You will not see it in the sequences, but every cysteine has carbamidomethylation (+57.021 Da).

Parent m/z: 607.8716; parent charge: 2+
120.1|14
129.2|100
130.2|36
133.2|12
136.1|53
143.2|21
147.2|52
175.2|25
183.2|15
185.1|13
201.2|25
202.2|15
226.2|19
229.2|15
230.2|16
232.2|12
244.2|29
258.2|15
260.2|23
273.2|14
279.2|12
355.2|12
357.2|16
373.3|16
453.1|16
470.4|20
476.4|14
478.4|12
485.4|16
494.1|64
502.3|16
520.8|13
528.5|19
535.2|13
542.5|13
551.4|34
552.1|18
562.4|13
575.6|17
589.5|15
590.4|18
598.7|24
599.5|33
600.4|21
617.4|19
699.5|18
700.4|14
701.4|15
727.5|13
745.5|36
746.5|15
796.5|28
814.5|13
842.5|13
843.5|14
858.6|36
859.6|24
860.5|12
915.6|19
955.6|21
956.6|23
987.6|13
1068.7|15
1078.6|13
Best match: IDKLKDELLK (prob. 0.99)
Mods: none; Formula: C55H99N13O17; Calculated mass: 1213.7282 Da; Precursor mass error: +0.4 ppm; Intensity explained: 42%; Bond coverage: 9 of 9; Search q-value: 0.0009; Taxon: Exaiptasia diaphana; Observed mass: 1213.729 Da; Order not shown by the fragments: none
Peaks accounted for: y1-H2O = 129.2; y8++ = 494.1; y1 = 147.2; y6 = 745.5; y7 = 858.6; y9++ = 551.4; a2 = 201.2; y7 M+1 = 859.6; y2 = 260.2; b8 = 955.6; b4 = 470.4; y5 = 617.4; y4 = 502.3; b3 = 357.2; y3 or y6++ = 373.3; y6 M+1 = 746.5; b9 = 1068.7; b2 = 229.2; b7 = 842.5; y6-H2O = 727.5

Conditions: This one is from Exaiptasia diaphana. Experimental condition: material: host tissue fraction (symbionts removed). Digestion of the proteins employed trypsin. Acquisition: HCD on Orbitrap Fusion Lumos. Fragment m/z values are accurate only to about 0.5.